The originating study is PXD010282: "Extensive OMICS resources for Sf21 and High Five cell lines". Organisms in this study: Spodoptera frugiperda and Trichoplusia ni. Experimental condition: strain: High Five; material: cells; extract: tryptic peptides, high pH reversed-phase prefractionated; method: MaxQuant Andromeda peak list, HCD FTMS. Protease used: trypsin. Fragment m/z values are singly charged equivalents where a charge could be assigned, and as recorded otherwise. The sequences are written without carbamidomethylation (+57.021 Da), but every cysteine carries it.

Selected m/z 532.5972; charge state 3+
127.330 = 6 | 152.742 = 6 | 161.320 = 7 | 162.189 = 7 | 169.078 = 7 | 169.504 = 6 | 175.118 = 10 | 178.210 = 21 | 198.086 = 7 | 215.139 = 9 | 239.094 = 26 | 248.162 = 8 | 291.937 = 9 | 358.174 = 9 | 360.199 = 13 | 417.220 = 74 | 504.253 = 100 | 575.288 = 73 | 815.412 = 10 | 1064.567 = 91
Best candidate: ITQQFTSGSAASGGAGR [0.90]
Chemical formula: C65H106N22O25 | Explained intensity: 58% | Backbone bonds with an ion: 6 of 16 | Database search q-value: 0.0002 | From protein: Kinesin-like protein (LOC113502178, A0A7E5WGX7) | Position in protein: 150-166 | Taxon: Trichoplusia ni
Identified fragments:
y1 175.118
y4 360.199
y5 417.220
y6 504.253
y7 575.288
b2 215.139
y9-H2O 2+ 358.174